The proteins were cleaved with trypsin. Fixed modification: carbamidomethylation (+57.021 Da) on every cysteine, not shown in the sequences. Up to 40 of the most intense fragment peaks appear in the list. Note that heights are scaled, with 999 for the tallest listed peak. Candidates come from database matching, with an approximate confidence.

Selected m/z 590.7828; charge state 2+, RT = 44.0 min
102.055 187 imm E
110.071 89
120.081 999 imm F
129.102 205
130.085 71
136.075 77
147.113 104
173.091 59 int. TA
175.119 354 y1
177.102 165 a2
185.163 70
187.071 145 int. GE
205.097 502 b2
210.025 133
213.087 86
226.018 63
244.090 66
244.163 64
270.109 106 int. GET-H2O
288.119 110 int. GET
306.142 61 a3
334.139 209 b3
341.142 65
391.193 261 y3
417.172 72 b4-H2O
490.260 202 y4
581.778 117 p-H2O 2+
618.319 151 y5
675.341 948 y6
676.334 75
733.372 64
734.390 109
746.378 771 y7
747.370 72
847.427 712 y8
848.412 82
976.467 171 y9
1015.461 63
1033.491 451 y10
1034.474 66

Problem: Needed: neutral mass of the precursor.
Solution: The calculation (m/z − 1.00728) × 2 returns 1179.551 Da.

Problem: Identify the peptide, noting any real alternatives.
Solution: FGETAGQVSER
Chance of being right: 99%